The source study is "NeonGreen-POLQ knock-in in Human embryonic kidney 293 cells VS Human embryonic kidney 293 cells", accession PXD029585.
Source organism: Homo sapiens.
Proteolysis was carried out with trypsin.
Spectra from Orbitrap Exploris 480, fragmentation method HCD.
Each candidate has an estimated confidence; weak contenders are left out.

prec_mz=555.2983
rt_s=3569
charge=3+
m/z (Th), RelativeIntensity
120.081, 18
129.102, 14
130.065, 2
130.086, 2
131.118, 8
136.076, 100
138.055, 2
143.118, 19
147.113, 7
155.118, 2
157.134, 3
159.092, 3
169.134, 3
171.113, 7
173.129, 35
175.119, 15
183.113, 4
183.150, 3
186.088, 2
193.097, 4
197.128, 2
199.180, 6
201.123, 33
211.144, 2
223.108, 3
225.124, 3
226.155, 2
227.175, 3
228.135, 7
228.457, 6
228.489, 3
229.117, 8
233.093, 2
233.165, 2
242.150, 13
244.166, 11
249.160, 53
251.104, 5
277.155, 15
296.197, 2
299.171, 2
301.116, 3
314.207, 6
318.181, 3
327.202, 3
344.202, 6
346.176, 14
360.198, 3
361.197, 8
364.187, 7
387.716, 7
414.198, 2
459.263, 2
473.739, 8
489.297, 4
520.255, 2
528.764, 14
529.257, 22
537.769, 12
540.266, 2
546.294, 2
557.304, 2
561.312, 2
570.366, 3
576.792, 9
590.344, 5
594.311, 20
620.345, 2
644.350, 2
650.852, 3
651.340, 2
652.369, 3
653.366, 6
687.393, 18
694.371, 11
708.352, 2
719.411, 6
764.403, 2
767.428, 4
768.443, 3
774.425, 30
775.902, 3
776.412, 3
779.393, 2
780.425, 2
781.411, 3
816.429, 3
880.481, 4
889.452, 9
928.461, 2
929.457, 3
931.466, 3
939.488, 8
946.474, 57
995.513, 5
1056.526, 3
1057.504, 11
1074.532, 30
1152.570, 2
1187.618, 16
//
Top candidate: LYSILQGDSPTKWR [99%]
Modified residues: none
Chemical formula: C76H118N20O22
Precursor mass error: +0.1 ppm
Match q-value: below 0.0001
Protein match: U2 snRNP-associated SURP motif-containing protein (U2SURP, O15042)
Organism: Homo sapiens
Observed mass: 1662.873 Da
Residues whose order the peaks leave open: P10-T11
Fragment assignments:
136.08	Imm-Y
946.47	y(8)
249.16	a(2)
173.13	int. SI-CO
201.12	int. SI
774.43	y(6)
529.26	y(9)-NH3^2+
594.31	y(10)^2+
687.39	y(5)
1187.62	y(10)
175.12	y(1)
277.16	b(2)
528.76	y(9)-H2O^2+
346.18	b(3)-H2O
242.15	int. LQ
537.77	y(9)^2+
694.37	y(12)^2+
889.45	y(7)
361.20	y(2)
473.74	y(8)^2+
364.19	b(3)
387.72	y(6)^2+
344.20	y(5)^2+
314.21	int. SIL
199.18	int. IL-CO
251.10	int. YS
489.30	y(3)
183.11	int. SI-H2O
159.09	Imm-W
301.12	int. QGD
650.85	y(11)^2+
327.20	int. PTK
775.90	y(13)^2+
223.11	int. YS-CO
227.18	int. IL
186.09	int. QG
414.20	int. LQGD
928.46	y(8)-H2O
459.26	b(4)-H2O
296.20	int. SIL-H2O
233.09	int. YS-H2O
299.17	int. LQG